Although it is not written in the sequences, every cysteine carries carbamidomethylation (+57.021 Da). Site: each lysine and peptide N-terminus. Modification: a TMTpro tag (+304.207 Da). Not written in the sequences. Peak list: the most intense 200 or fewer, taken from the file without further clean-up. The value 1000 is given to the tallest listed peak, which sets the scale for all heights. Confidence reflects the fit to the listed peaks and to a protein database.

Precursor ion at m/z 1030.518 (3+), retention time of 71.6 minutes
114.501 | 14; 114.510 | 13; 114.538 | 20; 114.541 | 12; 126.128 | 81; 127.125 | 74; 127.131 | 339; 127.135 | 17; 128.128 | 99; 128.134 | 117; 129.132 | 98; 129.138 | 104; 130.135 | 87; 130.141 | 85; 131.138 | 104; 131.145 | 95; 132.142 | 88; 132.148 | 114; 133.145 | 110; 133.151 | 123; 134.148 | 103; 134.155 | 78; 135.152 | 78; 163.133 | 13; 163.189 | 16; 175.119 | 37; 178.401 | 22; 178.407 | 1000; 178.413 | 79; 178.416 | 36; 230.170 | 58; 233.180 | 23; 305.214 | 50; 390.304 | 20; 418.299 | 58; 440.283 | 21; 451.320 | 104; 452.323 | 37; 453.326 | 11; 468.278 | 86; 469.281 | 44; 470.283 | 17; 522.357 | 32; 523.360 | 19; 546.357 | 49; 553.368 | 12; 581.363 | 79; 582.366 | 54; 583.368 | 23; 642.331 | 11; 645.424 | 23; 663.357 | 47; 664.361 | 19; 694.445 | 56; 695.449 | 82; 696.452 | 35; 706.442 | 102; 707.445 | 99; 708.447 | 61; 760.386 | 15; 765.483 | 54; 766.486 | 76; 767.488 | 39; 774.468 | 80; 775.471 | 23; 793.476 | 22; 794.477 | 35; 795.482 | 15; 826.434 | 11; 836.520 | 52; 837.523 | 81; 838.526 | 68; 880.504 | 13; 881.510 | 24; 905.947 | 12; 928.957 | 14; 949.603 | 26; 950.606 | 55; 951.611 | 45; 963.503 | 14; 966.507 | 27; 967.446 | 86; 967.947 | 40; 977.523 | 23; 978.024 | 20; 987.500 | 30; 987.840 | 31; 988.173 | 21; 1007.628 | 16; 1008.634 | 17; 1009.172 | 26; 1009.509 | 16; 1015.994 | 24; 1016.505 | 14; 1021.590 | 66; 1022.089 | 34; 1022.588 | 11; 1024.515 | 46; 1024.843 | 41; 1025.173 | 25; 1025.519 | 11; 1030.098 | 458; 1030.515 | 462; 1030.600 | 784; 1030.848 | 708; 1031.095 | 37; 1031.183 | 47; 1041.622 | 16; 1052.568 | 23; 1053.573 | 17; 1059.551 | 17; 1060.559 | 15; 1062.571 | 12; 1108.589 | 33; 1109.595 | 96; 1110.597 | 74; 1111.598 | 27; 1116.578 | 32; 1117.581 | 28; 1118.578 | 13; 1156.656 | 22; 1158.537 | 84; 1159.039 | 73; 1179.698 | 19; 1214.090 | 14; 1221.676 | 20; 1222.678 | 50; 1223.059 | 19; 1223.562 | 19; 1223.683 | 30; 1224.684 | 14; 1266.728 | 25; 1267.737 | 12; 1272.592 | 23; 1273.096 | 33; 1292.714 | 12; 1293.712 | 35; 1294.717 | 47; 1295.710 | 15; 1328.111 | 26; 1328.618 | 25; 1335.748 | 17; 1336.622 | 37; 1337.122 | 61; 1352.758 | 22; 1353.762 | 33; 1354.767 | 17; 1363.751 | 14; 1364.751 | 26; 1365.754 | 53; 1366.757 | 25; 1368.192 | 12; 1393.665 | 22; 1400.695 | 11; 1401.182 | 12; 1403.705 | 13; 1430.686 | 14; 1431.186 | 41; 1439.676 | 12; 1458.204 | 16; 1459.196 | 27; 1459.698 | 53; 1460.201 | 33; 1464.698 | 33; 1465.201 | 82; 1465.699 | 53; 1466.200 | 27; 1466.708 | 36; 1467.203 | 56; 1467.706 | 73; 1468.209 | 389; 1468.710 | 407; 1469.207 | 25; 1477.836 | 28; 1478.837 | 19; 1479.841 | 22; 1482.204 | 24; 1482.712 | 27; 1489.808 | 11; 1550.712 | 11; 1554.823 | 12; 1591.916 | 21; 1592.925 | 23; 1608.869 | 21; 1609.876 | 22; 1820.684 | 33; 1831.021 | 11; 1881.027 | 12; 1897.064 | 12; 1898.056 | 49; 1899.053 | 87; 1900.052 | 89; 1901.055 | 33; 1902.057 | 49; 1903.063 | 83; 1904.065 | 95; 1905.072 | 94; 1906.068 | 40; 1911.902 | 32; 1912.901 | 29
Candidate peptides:
* LQVEPAVDTSGVQCYGPGIEGQGVFR, carrying a sodium ion in place of a proton (+21.982 Da) at an undetermined site - 40%
Observed mass: 3088.532 Da
Assignments: 126.13 [reporter] | 127.13 [reporter] | 127.13 [reporter] | 127.14 [reporter] | 128.13 [reporter] | 128.13 [reporter] | 129.13 [reporter] | 129.14 [reporter] | 130.14 [reporter] | 130.14 [reporter] | 131.14 [reporter] | 131.15 [reporter] | 132.14 [reporter] | 132.15 [reporter] | 133.15 [reporter] | 133.15 [reporter] | 134.15 [reporter] | 134.16 [reporter] | 135.15 [reporter] | 175.12 [y1] | 305.21 [whole tag] | 390.30 [a1] | 418.30 [b1] | 546.36 [b2] | 645.42 [b3] | 663.36 [y6] | 664.36 [y6 13C] | 774.47 [b4] | 775.47 [b4 13C] | 1024.52 [precursor-H2O³⁺] | 1024.84 [precursor-H2O³⁺ 13C] | 1025.17 [precursor-H2O³⁺ 13C2] | 1030.52 [precursor³⁺] | 1030.85 [precursor³⁺ 13C] | 1031.18 [precursor³⁺ 13C2] | 1041.62 [b7] | 1059.55 [y10] | 1060.56 [y10 13C] | 1116.58 [y11] | 1117.58 [y11 13C] | 1118.58 [y11 13C2] | 1158.54 [y22²⁺] | 1159.04 [y22²⁺ 13C] | 1223.06 [y23²⁺] | 1223.56 [y23²⁺ 13C] | 1272.59 [y24²⁺] | 1273.10 [y24²⁺ 13C] | 1328.11 [y25-NH3²⁺] | 1328.62 [y25-NH3²⁺ 13C] | 1336.62 [y25²⁺] | 1337.12 [y25²⁺ 13C] | 1439.68 [y13] | 1550.71 [y14-NH3] | 1911.90 [y18] | 1912.90 [y18 13C]

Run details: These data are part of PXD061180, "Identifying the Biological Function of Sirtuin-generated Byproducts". The sample was obtained from Homo sapiens. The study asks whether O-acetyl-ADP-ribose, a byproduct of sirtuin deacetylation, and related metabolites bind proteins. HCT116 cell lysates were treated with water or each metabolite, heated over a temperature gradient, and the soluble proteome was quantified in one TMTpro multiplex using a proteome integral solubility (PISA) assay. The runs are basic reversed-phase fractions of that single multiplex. Peptides were generated by digestion with trypsin. Acquisition details: instrument Orbitrap Fusion Lumos, fragmentation HCD.